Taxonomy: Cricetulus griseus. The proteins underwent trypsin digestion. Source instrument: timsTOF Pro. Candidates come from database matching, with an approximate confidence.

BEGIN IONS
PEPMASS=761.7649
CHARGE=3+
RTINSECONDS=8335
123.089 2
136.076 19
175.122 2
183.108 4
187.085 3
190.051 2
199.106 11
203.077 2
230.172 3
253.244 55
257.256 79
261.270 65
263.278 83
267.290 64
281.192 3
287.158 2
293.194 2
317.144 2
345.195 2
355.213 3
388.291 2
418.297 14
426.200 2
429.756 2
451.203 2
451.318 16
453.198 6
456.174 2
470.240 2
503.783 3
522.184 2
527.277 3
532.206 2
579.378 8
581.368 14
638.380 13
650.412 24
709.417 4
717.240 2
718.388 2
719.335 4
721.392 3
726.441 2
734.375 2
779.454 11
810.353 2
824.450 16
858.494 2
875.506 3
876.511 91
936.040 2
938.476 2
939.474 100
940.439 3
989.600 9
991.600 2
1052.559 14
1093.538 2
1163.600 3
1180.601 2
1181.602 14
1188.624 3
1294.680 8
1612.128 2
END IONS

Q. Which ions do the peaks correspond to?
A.
ion	m/z
y_1	451.318
y_2	579.378
y_3	650.412
y_4	779.454
y_5	876.511
y_6	989.600
b_1	418.297
b_2	581.368
b_3	638.380
b_4	709.417
b_5	824.450
b_6	939.474
b_7	1052.559
b_8	1181.602
b_9	1294.680
y_5-H2O	858.494
y_5-H2O++	429.756
b_8-H2O	1163.600
int PEAQ	426.200
Y immonium	136.076

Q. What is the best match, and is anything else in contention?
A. {"[TMTpro]-IYGADDIELLPEAQK[TMTpro]": "99%"}

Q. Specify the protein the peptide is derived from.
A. C-1-tetrahydrofolate synthase, cytoplasmic (H671_5g14786, A0A061HZ51), residues 845 to 859 (not unique: other genes encoding it, 2).

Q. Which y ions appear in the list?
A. y1, y2, y3, y4, y5 and y6.

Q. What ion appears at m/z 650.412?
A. The ion y_3 gives the peak at m/z 650.412; it corresponds to the last 3 residues (AQK), charge 1+.

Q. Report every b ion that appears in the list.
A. b1, b2, b3, b4, b5, b6, b7, b8 and b9.